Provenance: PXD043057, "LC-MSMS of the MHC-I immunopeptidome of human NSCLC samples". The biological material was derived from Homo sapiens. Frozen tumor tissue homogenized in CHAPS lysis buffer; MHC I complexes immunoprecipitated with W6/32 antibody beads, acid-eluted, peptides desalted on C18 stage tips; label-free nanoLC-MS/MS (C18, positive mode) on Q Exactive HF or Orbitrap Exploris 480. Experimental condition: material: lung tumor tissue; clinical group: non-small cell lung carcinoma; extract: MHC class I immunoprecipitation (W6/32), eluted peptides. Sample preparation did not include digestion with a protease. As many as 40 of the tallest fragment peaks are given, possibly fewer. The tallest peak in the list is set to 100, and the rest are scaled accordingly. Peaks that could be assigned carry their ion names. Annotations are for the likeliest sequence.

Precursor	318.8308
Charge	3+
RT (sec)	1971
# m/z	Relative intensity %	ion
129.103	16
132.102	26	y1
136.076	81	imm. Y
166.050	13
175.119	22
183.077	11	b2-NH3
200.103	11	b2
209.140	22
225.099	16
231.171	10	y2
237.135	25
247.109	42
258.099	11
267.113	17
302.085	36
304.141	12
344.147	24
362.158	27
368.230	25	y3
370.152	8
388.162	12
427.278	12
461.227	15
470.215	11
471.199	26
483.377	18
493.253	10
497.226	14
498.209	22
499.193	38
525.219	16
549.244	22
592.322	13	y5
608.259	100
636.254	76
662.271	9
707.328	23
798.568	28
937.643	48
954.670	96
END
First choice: AQYSHHVI [near certain, 99%]
Modified residues: none | Monoisotopic mass: 953.4719 Da | Mass error: -1.4 ppm | Intensity explained: 17% | Bonds covered: 5 of 7 | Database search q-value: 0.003 | Source protein: Protein EFR3 homolog A (EFR3A, Q14156) | Position in protein: 286-293